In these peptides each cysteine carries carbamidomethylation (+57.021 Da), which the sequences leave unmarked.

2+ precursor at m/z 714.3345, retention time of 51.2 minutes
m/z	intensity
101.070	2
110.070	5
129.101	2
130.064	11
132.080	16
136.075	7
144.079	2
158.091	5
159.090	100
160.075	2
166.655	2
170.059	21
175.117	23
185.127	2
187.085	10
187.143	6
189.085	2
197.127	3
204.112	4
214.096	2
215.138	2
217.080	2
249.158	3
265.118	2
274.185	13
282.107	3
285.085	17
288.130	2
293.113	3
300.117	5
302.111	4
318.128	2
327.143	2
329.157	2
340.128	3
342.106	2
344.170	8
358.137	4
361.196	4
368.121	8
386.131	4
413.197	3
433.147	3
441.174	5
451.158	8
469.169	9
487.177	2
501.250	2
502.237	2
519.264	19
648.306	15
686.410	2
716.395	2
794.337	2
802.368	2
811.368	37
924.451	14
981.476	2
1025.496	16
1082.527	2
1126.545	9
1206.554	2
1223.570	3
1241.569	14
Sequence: WN[Deamidated]TTLYEGTWR [0.99]
Molecular formula: C66H90N16O20
Theoretical neutral mass: 1426.6517 Da
Error: +1.9 ppm
Intensity explained: 68%
Protein: Calpain-1 catalytic subunit (CAPN1, P07384)
Taxon: Homo sapiens
Precursor neutral mass: 1426.654 Da
Peak labels:
ion	m/z
W immonium	159.090
y6	811.368
y1	175.117
y4	519.264
b2-NH3	285.085
y8	1025.496
y5	648.306
y7	924.451
y10	1241.569
y9	1126.545
y2-NH3	344.170
Y immonium	136.075
int. TL-CO	187.143
int. N[Deamidated]TT-H2O	300.117
y1-NH3	158.091
b2	302.111
y2	361.196
b3-NH3	386.131
y10-H2O	1223.570
int. YE	293.113
int. TL-H2O	197.127
int. N[Deamidated]TT	318.128
y4-NH3	502.237
y6-NH3	794.337
b4-NH3	487.177
int. TL	215.138
int. N[Deamidated]T-CO	189.085
y4-H2O	501.250
int. YE-CO	265.118
int. TW	288.130
int. N[Deamidated]T	217.080

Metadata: Organism(s): Homo sapiens. Sample conditions: clinical group: histologically normal; time: adult; material: platelets; extract: basic reversed-phase peptide fractionation; method: basic reversed-phase fractionation, LTQ Orbitrap Velos; fraction: 12. Digest: trypsin. Spectra were acquired by HCD fragmentation.